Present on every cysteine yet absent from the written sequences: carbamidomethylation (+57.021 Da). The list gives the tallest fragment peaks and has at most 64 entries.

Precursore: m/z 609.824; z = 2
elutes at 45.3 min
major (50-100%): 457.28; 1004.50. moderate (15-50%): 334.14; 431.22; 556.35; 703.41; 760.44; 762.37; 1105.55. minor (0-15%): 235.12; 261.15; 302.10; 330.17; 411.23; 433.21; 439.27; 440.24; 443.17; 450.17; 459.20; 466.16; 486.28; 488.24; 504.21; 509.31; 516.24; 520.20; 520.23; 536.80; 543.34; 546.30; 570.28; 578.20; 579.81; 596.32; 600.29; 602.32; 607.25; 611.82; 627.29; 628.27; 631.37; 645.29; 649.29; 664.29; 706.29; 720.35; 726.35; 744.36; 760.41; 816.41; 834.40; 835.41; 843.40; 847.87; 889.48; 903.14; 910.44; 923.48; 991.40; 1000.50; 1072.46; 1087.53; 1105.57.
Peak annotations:
m/z 261.15: y2 +NK
m/z 457.28: y4 +PV
m/z 556.35: y5 +V
m/z 703.41: y6 +F
m/z 760.44: y7 +G
m/z 889.48: y8 +E
m/z 1004.50: y9 +D
m/z 1105.55: y10 +T
m/z 330.17: b3 +LTD
m/z 459.20: b4 +E
m/z 516.24: b5 +G
m/z 762.37: b7 +FV
m/z 439.27: y4-H2O
m/z 440.24: y4-NH3
m/z 1087.53: y10-H2O
m/z 645.29: b6-H2O
m/z 744.36: b7-H2O
m/z 488.24: a5
m/z 302.10: DEG internal
m/z 334.14: EGF internal
Best hit: LTDEGFVPVNK, probability 99%
Elemental formula: C55H87N13O18; Calculated monoisotopic mass: 1217.6292 Da; Bonds covered: 8 of 10; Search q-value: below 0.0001; Protein: Outer membrane protein, cobalt-zinc-cadmium efflux system (SAMN05444388_10747, A0A1M5QJG1); Neutral mass: 1217.633 Da; Order not shown by the fragments: P8-V9, N10-K11

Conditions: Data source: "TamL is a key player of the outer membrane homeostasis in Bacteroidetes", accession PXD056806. Species of origin: Flavobacterium johnsoniae. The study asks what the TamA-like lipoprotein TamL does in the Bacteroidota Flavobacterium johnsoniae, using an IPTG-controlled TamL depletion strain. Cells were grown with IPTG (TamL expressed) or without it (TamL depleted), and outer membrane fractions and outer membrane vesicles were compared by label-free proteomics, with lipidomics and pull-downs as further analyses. Conditions of this sample: medium: CYE medium. Peptides were produced with trypsin as the protease. The experiment used timsTOF Pro as its mass spectrometer.